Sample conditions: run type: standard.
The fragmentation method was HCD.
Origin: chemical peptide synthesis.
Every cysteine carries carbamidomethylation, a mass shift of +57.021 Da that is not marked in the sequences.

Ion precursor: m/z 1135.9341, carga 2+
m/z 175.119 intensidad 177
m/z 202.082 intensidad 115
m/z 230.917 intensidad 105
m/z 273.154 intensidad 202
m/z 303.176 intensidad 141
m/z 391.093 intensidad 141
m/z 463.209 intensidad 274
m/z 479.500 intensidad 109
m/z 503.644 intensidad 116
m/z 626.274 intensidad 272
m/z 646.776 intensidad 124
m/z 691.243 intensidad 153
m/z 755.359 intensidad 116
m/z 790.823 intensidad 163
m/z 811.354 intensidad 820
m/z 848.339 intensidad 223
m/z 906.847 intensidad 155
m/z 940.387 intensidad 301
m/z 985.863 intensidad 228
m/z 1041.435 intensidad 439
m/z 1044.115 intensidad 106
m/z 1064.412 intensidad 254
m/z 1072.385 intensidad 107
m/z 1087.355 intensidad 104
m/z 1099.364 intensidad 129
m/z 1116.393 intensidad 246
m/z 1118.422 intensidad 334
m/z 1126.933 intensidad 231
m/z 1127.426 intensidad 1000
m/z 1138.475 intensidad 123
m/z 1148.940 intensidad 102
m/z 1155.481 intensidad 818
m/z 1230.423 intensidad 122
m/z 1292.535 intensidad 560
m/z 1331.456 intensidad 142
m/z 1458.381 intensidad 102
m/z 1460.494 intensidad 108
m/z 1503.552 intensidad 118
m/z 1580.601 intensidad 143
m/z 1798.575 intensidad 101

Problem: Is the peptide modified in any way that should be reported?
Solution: Modifications to report: none.

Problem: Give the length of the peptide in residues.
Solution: The peptide has 19 residues.

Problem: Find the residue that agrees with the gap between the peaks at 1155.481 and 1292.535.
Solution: It works out to 137.054, which fits histidine (H) (residue mass 137.059).

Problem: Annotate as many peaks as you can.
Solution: 175.119 = y1, 202.082 = b3, 303.176 = y2, 391.093 = internal CDD, 463.209 = y3, 626.274 = y4, 646.776 = y10 2+, 691.243 = b7, 790.823 = y12 2+, 811.354 = y6, 848.339 = y13 2+, 940.387 = y7, 985.863 = y15 2+, 1041.435 = y8, 1099.364 = b10-NH3, 1116.393 = b10, 1126.933 = p-H2O 2+, 1127.426 = p-NH3 2+, 1138.475 = y9-NH3, 1155.481 = y9, 1230.423 = b11, 1292.535 = y10, 1331.456 = b12, 1460.494 = b13, 1580.601 = y12

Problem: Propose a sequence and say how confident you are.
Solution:
* SGGVCDDCQHNTEGQYCQR, 0.99

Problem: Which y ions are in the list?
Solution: y1, y2, y3, y4, y6, y7, y8, y9, y10, y12, y13 and y15.

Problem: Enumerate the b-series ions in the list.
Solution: b3, b7, b10, b11, b12 and b13.

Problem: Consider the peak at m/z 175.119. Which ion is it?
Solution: Identity of m/z 175.119: y1 - the last residue (R), charge 1+.